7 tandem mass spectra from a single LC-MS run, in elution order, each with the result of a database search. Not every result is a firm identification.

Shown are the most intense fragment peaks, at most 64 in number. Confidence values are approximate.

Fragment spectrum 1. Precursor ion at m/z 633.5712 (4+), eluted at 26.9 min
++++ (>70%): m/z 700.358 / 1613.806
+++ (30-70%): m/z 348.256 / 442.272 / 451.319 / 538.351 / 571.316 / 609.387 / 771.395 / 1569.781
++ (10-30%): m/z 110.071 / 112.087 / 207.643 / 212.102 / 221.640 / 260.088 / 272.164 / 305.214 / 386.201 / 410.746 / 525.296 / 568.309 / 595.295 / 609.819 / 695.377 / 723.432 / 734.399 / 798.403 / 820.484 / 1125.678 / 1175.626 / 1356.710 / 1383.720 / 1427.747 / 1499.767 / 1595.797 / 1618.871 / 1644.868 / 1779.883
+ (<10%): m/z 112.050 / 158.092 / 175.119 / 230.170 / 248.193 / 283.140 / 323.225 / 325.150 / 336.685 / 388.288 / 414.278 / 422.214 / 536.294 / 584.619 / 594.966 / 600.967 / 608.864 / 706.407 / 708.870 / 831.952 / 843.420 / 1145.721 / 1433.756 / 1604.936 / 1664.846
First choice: (+304.21)-HEEAPGHRPTT(+79.97)NPNASK(+304.21), 90% / (+304.21)-HEEAPGHRPT(+79.97)TNPNASK(+304.21), 10%
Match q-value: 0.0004
From protein: Cysteine and glycine-rich protein 1 (Csrp1, P47875)
Residues the ladder does not order: P5-R8, P9-T10, T11-N12
Fragment assignments (top candidate):
m/z 700.358: b3
m/z 1613.806: b12-H3PO4
m/z 538.351: y2
m/z 451.319: y1
m/z 609.387: y3
m/z 771.395: b4
m/z 571.316: b2
m/z 442.272: b1
m/z 386.201: b4(2+)
m/z 1499.767: b11-H3PO4
m/z 110.071: immonium H
m/z 221.640: b1(2+)
m/z 723.432: y4
m/z 212.102: internal NP
m/z 609.819: b8(2+)
m/z 305.214: cleaved tag
m/z 112.087: immonium R-NH3
m/z 410.746: y5(2+)
m/z 820.484: y5
m/z 414.278: a1
m/z 831.952: y13-H3PO4(2+)
m/z 283.140: internal PNA
m/z 708.870: b10(2+)
m/z 706.407: y4-NH3

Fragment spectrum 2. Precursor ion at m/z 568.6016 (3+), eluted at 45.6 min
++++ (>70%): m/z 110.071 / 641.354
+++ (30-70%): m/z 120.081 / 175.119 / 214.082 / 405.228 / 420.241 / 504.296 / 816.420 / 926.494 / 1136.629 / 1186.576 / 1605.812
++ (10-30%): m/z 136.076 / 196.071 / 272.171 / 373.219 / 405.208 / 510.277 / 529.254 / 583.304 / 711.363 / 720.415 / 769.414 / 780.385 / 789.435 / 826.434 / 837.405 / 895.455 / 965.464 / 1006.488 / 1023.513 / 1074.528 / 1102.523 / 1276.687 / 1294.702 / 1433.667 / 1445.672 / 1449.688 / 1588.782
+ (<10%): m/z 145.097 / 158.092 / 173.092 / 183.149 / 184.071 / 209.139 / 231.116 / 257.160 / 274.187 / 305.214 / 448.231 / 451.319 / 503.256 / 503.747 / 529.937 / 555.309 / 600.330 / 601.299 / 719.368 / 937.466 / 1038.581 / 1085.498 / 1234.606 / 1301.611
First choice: (+304.21)-DYQS(+79.97)GQHVMVR, 99%
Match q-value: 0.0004
From protein: Vesicle-fusing ATPase (Nsf, Q9QUL6)
Residues the ladder does not order: none
Fragment assignments:
m/z 110.071: immonium H
m/z 641.354: y5
m/z 504.296: y4
m/z 420.241: b1
m/z 405.228: y3
m/z 175.119: y1
m/z 1186.576: y10-H3PO4
m/z 965.464: b6-H3PO4
m/z 583.304: b2
m/z 837.405: b5-H3PO4
m/z 895.455: y8-H3PO4
m/z 136.076: immonium Y
m/z 1023.513: y9-H3PO4
m/z 1102.523: b7-H3PO4
m/z 826.434: y7
m/z 769.414: y6
m/z 780.385: b4-H3PO4
m/z 405.208: y7-NH3(2+)
m/z 711.363: b3
m/z 274.187: y2
m/z 158.092: y1-NH3
m/z 448.231: y8-H3PO4(2+)
m/z 555.309: a2
m/z 305.214: cleaved tag
m/z 231.116: internal VM
m/z 601.299: b8-H3PO4(2+)
m/z 257.160: y2-NH3

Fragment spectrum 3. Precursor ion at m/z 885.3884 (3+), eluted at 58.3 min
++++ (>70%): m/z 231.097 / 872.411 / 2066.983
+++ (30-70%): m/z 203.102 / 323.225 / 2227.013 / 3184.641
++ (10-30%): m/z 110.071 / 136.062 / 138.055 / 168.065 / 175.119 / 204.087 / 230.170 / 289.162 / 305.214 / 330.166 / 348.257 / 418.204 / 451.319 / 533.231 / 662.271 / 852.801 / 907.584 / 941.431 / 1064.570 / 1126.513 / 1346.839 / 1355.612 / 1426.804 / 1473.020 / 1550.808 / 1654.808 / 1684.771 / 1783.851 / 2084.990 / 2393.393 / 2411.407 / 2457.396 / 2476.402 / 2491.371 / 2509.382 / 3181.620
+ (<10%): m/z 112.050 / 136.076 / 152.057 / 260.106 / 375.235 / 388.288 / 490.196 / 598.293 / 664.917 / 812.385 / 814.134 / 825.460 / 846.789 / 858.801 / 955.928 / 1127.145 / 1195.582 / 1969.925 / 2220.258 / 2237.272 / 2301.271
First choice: (+304.21)-TEVC(+57.02)PWESHGQS(+79.97)PLEDENR, 90%
From protein: Metabotropic glycine receptor (Gpr158, D4A6L0)
Residues the ladder does not order: T1-S12, P13-L14
Fragment assignments:
m/z 872.411: y7
m/z 175.119: y1
m/z 110.071: immonium H
m/z 1126.513: y10-H3PO4
m/z 418.204: y3
m/z 289.162: y2
m/z 305.214: cleaved tag
m/z 941.431: y8-H3PO4
m/z 533.231: y4
m/z 662.271: y5
m/z 1684.771: b12-H3PO4

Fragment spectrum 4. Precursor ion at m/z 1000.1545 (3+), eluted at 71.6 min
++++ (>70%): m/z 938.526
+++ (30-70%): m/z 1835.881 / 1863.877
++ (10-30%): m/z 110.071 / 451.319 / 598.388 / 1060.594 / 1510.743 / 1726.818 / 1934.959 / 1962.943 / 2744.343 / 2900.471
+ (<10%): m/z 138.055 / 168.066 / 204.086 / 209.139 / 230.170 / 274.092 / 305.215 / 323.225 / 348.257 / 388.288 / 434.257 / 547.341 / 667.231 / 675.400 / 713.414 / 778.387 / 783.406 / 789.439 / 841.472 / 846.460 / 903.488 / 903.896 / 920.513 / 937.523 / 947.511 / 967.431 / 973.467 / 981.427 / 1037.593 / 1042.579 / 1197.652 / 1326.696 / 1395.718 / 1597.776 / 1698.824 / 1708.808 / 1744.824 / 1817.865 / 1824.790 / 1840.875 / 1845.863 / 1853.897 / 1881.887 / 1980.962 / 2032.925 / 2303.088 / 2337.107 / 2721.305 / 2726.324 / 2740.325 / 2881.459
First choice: (+304.21)-EIQNGTLHES(+79.97)DSEHVPQDFK(+304.21), 75% / (+304.21)-EIQNGTLHESDS(+79.97)EHVPQDFK(+304.21), 20%
From protein: Kinectin 1 (Ktn1, A0A8I6A4W2)
Fragment assignments (top candidate):
m/z 938.526: y5
m/z 1863.877: b14-H3PO4
m/z 1962.943: b15-H3PO4
m/z 598.388: y2
m/z 1726.818: b13-H3PO4
m/z 110.071: immonium H
m/z 451.319: y1
m/z 1060.594: b7
m/z 1510.743: b11-H3PO4
m/z 947.511: b6
m/z 713.414: y3
m/z 1037.593: y6
m/z 1197.652: b8
m/z 1326.696: b9
m/z 434.257: b1
m/z 2303.088: b18-H3PO4
m/z 675.400: b3
m/z 305.215: cleaved tag
m/z 789.439: b4
m/z 1597.776: b12-H3PO4
m/z 920.513: y5-H2O
m/z 547.341: b2
m/z 841.472: y4
m/z 1395.718: b10-H3PO4
m/z 981.427: b14(2+)
m/z 1824.790: b13
m/z 1042.579: b7-H2O
m/z 903.896: b13-H2O(2+)
m/z 1840.875: y13-H3PO4
m/z 846.460: b5

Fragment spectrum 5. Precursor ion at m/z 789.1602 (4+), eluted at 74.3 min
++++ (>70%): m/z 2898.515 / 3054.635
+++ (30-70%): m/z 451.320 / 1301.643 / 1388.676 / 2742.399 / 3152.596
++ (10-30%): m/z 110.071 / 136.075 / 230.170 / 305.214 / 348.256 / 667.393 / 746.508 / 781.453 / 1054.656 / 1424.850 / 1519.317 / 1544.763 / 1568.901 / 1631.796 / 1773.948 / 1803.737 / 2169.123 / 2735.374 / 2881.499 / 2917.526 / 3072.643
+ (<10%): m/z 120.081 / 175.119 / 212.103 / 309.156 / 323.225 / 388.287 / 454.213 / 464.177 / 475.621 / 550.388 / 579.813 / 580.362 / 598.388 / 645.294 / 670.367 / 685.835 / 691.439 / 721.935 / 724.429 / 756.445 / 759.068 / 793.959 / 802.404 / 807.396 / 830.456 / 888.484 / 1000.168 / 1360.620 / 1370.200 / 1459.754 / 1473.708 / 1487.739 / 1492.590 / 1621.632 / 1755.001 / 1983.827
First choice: (+304.21)-RAETFGGYDSVGSPNK(+304.21)GGS(+79.97)FK(+304.21), 85% / (+304.21)-RAETFGGYDSVGS(+79.97)PNK(+304.21)GGSFK(+304.21), 5%
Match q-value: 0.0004
Residues the ladder does not order: R1-D9, P14-K16, G17-S19
Fragment assignments (top candidate):
m/z 1301.643: b9
m/z 1388.676: b10
m/z 451.320: y1
m/z 1631.796: b13
m/z 1544.763: b12
m/z 1568.901: y10-H3PO4
m/z 1424.850: y8-H3PO4
m/z 136.075: immonium Y
m/z 305.214: cleaved tag
m/z 781.453: y5-H3PO4
m/z 1487.739: b11
m/z 1755.001: y12-H3PO4
m/z 598.388: y2
m/z 685.835: b10-H2O(2+)
m/z 807.396: b13-H2O(2+)
m/z 759.068: b16(3+)
m/z 1459.754: a11
m/z 756.445: y9-H3PO4(2+)
m/z 724.429: y4-H3PO4
m/z 120.081: immonium F

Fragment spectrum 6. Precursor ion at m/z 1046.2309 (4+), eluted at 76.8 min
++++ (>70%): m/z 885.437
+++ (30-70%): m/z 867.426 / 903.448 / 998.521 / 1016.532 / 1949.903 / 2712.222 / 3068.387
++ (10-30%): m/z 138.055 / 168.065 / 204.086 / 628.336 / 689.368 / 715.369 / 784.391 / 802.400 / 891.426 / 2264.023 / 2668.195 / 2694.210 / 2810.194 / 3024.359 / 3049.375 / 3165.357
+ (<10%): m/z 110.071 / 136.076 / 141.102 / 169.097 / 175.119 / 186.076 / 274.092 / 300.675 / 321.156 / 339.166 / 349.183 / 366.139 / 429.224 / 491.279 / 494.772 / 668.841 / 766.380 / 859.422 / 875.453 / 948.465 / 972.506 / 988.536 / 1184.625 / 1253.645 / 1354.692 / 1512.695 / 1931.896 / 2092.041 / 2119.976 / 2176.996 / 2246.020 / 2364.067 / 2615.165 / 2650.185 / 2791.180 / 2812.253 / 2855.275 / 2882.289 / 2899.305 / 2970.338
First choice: (+304.21)-GEHSSTLPASTPSYTSGTS(+79.97)PTSLSSLEEDSDSSPSRR, 70%
Fragment assignments:
m/z 885.437: b6-H2O
m/z 1016.532: b7
m/z 998.521: b7-H2O
m/z 903.448: b6
m/z 1949.903: y18
m/z 2712.222: y26-H3PO4
m/z 3068.387: y30-H3PO4
m/z 628.336: b3
m/z 715.369: b4
m/z 784.391: b5-H2O
m/z 2810.194: y26
m/z 802.400: b5
m/z 689.368: y6
m/z 891.426: y8
m/z 2264.023: y22-H3PO4
m/z 1184.625: b9
m/z 1354.692: b11-H2O
m/z 491.279: b2
m/z 175.119: y1
m/z 988.536: a7
m/z 110.071: immonium H
m/z 2119.976: y20-H3PO4
m/z 2615.165: y25-H3PO4
m/z 875.453: a6
m/z 1253.645: b10-H2O
m/z 141.102: internal PA-CO
m/z 169.097: internal PA
m/z 1931.896: y18-H2O
m/z 2176.996: y21-H3PO4
m/z 349.183: b4-H2O(2+)
m/z 136.076: immonium Y

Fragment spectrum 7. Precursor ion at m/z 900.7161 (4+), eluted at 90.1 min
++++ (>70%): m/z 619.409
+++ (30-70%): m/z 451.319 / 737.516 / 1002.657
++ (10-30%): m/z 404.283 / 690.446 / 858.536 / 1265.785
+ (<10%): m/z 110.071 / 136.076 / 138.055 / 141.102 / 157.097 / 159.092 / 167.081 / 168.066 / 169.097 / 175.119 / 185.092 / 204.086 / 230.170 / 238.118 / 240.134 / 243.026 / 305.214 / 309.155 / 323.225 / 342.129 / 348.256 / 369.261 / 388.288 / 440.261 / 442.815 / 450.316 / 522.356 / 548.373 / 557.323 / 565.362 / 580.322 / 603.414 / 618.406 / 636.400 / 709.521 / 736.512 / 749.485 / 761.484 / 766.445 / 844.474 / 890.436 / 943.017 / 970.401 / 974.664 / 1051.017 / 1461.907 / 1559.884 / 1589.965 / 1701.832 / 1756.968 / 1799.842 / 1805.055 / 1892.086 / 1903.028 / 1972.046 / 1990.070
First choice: (+304.21)-K(+304.21)PPAPPS(+79.97)PVQSQSPSTNWS(+79.97)PAAPAK(+304.21), 90%
From protein: Serine and arginine repetitive matrix 1 (Srrm1, F7FND9)
Residues the ladder does not order: P2-A4, P5-V9, S11-Q12, P14-S19
Fragment assignments:
m/z 619.409: y3
m/z 1002.657: b4
m/z 737.516: b1
m/z 451.319: y1
m/z 690.446: y4
m/z 858.536: y6
m/z 1265.785: b7-H3PO4
m/z 305.214: cleaved tag
m/z 169.097: internal PA
m/z 522.356: y2
m/z 974.664: a4
m/z 1559.884: b9
m/z 1589.965: b10-H3PO4
m/z 240.134: internal PAA
m/z 1972.046: b13-H2O
m/z 369.261: b1(2+)
m/z 1461.907: b9-H3PO4
m/z 141.102: internal PA-CO
m/z 1892.086: b13-H3PO4
m/z 167.081: internal SP-H2O
m/z 159.092: immonium W
m/z 1756.968: b11-H2O
m/z 1990.070: b13
m/z 709.521: a1
m/z 1903.028: b12
m/z 1805.055: b12-H3PO4
m/z 761.484: y5
m/z 557.323: y8-H3PO4(2+)
m/z 185.092: internal SP
m/z 157.097: internal SP-CO
m/z 844.474: b10(2+)
m/z 943.017: b12-H2O(2+)

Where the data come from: The biological material was derived from Rattus norvegicus. Recorded for this sample: material: hippocampus; time: aged (70 weeks old at start); extract: phosphopeptide enrichment; tmt mix: ethanol gavage and water gavage rats; fraction: 4. Proteins were proteolysed with trypsin. The spectra were recorded on Q Exactive HF.